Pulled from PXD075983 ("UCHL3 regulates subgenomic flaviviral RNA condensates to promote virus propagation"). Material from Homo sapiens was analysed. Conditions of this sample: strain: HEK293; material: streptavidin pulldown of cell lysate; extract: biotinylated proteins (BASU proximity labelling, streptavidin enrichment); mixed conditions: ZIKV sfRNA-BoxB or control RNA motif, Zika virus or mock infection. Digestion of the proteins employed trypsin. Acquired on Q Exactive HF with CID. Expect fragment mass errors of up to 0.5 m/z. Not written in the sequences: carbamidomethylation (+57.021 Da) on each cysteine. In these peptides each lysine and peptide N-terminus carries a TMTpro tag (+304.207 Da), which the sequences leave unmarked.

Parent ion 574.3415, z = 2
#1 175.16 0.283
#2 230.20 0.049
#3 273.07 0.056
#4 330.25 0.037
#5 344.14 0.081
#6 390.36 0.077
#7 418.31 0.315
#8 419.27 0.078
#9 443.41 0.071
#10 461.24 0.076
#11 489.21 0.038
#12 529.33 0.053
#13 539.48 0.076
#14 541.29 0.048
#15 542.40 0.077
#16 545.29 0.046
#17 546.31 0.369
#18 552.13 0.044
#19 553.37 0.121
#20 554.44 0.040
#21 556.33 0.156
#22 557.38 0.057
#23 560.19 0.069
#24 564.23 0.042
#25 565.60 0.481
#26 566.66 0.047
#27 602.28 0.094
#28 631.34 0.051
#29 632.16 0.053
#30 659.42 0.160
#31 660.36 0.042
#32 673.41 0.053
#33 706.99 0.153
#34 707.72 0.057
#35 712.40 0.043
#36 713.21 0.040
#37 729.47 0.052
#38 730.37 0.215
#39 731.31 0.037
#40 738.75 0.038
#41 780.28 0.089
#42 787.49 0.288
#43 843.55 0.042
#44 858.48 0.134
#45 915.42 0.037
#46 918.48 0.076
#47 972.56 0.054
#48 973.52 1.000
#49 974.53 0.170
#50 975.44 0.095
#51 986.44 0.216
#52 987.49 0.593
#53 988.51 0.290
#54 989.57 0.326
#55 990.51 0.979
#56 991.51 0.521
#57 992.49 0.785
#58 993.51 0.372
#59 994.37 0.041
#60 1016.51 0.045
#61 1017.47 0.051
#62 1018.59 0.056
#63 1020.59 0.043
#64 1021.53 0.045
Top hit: LQLQADR [99%]
Calculated monoisotopic mass: 1146.6682 Da
Intensity explained: 39%
Protein: DNA repair protein RAD50 (RAD50, Q92878)
Protein's organism: Homo sapiens
Peak identities:
y1: 175.16
y4: 489.21
y5: 602.28
y6: 730.37
b1: 418.31
b2: 546.31
b3: 659.42
b4: 787.49
b5: 858.48
b6: 973.52
y2-NH3: 273.07
y3-NH3: 344.14
y6-H2O: 712.40
b2-NH3: 529.33
a1: 390.36
a3: 631.34
parent-H2O++: 565.60
b1 13C: 419.27
b3 13C: 660.36
y6 13C: 731.31
b6 13C: 974.53